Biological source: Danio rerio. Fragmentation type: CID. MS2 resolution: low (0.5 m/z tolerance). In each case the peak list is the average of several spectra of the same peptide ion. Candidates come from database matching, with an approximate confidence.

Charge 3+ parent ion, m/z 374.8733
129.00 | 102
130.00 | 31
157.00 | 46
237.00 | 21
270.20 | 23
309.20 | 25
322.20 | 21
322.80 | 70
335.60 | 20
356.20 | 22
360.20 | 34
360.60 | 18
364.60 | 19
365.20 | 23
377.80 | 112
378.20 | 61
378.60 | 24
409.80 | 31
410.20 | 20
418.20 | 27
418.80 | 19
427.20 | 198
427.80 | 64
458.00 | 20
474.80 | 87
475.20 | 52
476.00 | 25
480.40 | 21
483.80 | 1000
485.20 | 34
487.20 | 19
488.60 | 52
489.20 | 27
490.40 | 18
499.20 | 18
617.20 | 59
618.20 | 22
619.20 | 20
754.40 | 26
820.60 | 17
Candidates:
1) GVIVHHGFEK (confidence 0.99)
Elemental formula: C52H79N15O13
Bond coverage: 5 of 9
Stretches of unproven order: G1-V2, G7-K10
Peaks accounted for: 129.00 -> a2 or y1-H2O, 157.00 -> b2, 270.20 -> b3, 309.20 -> y5++, 322.20 -> b6++, 377.80 -> y6++, 427.20 -> y7++, 474.80 -> y8-H2O++, 483.80 -> y8++, 617.20 -> y5, 618.20 -> y5 iso1, 754.40 -> y6